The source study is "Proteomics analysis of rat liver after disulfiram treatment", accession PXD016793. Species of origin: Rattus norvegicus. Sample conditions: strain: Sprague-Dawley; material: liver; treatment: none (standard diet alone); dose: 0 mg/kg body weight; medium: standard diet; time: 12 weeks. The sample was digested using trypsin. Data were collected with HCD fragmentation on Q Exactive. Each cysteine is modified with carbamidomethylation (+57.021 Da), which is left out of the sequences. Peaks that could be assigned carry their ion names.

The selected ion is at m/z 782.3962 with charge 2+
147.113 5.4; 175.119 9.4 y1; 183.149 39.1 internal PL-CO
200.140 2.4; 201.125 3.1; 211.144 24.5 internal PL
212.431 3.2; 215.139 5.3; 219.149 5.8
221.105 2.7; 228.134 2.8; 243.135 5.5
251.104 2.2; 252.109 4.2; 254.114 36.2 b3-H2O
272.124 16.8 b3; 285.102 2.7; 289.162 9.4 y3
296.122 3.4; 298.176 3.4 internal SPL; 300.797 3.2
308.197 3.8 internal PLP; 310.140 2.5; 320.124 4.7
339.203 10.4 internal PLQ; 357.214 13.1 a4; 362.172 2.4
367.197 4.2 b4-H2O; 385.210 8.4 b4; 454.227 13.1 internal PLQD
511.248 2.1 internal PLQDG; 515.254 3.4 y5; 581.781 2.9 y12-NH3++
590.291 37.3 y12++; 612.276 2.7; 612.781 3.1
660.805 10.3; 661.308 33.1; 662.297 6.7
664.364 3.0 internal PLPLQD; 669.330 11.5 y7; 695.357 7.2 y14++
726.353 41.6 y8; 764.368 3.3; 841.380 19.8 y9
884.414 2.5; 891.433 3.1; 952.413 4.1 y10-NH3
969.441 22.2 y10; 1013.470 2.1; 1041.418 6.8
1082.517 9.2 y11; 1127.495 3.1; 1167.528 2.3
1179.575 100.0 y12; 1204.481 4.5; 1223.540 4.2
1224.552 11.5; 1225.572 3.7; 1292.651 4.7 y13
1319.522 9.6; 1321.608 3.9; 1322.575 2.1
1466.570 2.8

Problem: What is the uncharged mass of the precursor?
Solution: 1562.778 Da [(m/z − 1.00728) × 2].

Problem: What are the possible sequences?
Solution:
  SSPLPLQDGPGPEGGR (prob. 90%)

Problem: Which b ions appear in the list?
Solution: b3 and b4.